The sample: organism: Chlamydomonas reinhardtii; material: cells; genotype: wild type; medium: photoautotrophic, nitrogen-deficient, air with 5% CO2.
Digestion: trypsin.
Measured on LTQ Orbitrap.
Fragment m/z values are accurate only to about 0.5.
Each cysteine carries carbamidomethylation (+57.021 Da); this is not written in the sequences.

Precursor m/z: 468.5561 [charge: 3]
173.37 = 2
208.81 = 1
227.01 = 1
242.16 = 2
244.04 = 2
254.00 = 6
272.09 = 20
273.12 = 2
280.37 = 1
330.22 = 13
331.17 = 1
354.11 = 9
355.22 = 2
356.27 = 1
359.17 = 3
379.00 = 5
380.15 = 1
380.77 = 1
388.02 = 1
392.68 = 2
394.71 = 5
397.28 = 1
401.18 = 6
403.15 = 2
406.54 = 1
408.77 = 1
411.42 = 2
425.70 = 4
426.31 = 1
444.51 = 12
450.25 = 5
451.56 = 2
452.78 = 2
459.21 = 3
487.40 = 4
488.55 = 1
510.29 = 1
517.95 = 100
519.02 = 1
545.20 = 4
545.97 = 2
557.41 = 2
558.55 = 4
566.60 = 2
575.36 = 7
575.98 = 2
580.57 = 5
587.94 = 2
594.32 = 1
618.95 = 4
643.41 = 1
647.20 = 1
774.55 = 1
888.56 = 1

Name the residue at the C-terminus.
Lysine, symbol K.

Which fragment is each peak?
y4: 487.40
y5 +A: 558.55
y6^2+ +T: 330.22
y8^2+ +LD: 444.51
y9^2+ +F: 517.95
y10^2+ +D: 575.36
y11^2+ +S: 618.95
b8^2+: 459.21
b3-H3PO4: 272.09
b8-H2O^2+: 450.25
b11-H3PO4^2+: 580.57
y4 isotope: 488.55

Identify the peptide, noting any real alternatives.
S(+79.97)SDFLDTAALRK [85%]; alternatively SS(+79.97)DFLDTAALRK [15%]